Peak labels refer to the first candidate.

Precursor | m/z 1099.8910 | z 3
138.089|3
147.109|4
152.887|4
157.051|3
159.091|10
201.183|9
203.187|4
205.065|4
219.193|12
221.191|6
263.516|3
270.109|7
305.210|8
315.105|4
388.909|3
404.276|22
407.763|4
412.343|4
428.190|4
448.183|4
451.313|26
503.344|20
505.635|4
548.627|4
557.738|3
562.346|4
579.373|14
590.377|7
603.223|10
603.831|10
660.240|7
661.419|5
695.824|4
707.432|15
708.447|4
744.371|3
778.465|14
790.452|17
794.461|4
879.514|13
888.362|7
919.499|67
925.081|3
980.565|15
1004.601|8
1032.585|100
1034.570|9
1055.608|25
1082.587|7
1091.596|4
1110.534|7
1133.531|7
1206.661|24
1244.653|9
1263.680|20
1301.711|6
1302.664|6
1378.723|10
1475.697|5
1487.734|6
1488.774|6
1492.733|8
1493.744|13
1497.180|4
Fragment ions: 451.313 [y1] | 579.373 [y2] | 707.432 [y3] | 778.465 [y4] | 879.514 [y5] | 980.565 [y6] | 1206.661 [y8] | 603.831 [y8++] | 1263.680 [y9] | 1378.723 [y10] | 1493.744 [y11] | 1133.531 [y18++] | 404.276 [b1] | 503.344 [b2] | 590.377 [b3] | 661.419 [b4] | 790.452 [b5] | 919.499 [b6] | 1032.585 [b7] | 1244.653 [b9] | 1487.734 [b11] | 562.346 [y2-NH3] | 1091.596 [y7-H2O] | 1475.697 [y11-H2O] | 205.065 [int. M(+15.99)G] | 270.109 [int. PDG] | 603.223 [int. PDGWM(+15.99)] | 660.240 [int. PDGWM(+15.99)G] | 159.091 [imm(W)] | 305.210 [tag ion]
ID: (+304.21)-VVSAEEIPDGWM(+15.99)GLDN(+0.98)GPETTAQQK(+304.21) [75%]; or (+304.21)-VVSAEEIPDGW(+15.99)MGLDN(+0.98)GPETTAQQK(+304.21) [10%]; or anything else [15%]
Protein match: Phosphoglycerate kinase (PGK1, Q9M7P7); Position in protein: 324-348; Neutral mass: 3296.651 Da

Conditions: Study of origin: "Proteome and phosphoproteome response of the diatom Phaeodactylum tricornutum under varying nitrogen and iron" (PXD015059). Organism(s): Phaeodactylum tricornutum. Sample conditions: material: cells. Protein cleavage by trypsin. Instrument = LTQ Orbitrap Velos.